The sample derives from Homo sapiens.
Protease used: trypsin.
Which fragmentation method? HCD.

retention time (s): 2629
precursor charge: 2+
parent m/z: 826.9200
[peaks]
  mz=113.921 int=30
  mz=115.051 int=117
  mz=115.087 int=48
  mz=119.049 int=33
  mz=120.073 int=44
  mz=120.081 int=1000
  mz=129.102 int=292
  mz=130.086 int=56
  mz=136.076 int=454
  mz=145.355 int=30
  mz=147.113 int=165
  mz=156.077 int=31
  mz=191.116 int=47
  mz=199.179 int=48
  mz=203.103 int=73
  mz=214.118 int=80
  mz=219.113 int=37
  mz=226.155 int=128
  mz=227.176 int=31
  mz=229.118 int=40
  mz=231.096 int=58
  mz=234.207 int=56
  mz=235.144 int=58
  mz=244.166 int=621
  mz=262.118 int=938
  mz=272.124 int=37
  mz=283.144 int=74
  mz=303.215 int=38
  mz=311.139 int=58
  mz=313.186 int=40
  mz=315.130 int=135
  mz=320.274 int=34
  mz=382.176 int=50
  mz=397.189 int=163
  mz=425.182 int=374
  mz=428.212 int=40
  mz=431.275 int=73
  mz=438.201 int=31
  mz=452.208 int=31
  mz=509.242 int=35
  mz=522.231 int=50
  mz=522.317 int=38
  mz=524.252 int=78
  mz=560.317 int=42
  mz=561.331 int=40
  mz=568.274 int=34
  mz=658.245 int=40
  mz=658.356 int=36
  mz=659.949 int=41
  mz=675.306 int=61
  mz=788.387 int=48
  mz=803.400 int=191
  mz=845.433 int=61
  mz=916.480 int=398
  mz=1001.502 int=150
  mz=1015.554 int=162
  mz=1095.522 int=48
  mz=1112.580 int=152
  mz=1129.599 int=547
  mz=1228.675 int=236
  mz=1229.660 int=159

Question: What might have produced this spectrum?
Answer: (+43.01)-AFYVNVLNEEQRK - near certain, 99%

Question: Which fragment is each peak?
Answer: 147.11 y1, 303.22 y2, 431.28 y3, 560.32 y4, 803.40 y6, 916.48 y7, 1015.55 y8, 1129.60 y9, 1228.68 y10, 115.05 b1, 262.12 b2, 425.18 b3, 524.25 b4, 129.10 y1-H2O, 130.09 y1-NH3, 1112.58 y9-NH3, 397.19 a3, 214.12 int VN, 283.14 int FY-CO, 311.14 int FY, 313.19 int VNV, 120.08 imm F, 136.08 imm Y

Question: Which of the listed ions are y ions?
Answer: y1, y2, y3, y4, y6, y7, y8, y9 and y10.

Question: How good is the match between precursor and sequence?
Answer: The calculated m/z comes out at 826.9232, for an error of -3.9 ppm.